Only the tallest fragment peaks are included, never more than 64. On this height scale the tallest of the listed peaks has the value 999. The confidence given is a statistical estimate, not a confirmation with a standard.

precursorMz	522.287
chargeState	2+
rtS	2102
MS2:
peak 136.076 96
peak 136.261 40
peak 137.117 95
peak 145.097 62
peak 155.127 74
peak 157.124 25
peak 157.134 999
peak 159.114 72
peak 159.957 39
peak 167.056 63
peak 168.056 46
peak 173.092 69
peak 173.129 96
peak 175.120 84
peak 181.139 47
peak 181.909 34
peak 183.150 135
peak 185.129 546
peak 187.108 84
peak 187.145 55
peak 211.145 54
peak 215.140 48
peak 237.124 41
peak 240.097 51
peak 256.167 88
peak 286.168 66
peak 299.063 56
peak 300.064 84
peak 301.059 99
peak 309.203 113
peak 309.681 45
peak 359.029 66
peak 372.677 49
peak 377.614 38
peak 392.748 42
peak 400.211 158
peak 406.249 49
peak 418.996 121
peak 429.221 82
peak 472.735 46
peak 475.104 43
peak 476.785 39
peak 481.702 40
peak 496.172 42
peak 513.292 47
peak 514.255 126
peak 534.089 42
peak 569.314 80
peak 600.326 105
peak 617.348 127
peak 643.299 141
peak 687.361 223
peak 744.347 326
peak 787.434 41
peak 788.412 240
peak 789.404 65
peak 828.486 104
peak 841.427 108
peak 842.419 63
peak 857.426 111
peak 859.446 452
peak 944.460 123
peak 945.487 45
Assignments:
mz,ion
155.127,y1
286.168,y2
400.211,y3
513.292,y4
600.326,y5
687.361,y6
788.412,y7
859.446,y8
185.129,b2
256.167,b3
137.117,y1-H2O
841.427,y8-H2O
842.419,y8-NH3
157.134,a2
145.097,internal AT-CO
173.092,internal AT
ID: ALATSSINMK(+8)
Reliability: almost certain
Close rivals: -
Intensity explained: 49%
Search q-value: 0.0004
Protein match: EH domain-binding protein 1 (EHBP1, Q8NDI1)
Protein positions: 113-122
Organism: Homo sapiens

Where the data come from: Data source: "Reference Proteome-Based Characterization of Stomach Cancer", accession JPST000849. The sample was prepared from Homo sapiens. Quantitative proteomic characterization of stomach (gastric) cancer cell lines using a SILAC-labelled reference proteome as an internal standard. Several gastric cancer cell lines (SNU-1, SNU-5, SNU-16, MKN-45, MKN-74) were analysed with replicates and peptide fractionation. The sample: strain: MKN-74; material: cells; health: stomach cancer; fraction: fraction 7. Digestion enzyme: trypsin. Fragmentation was carried out by HCD, with Q Exactive as the instrument.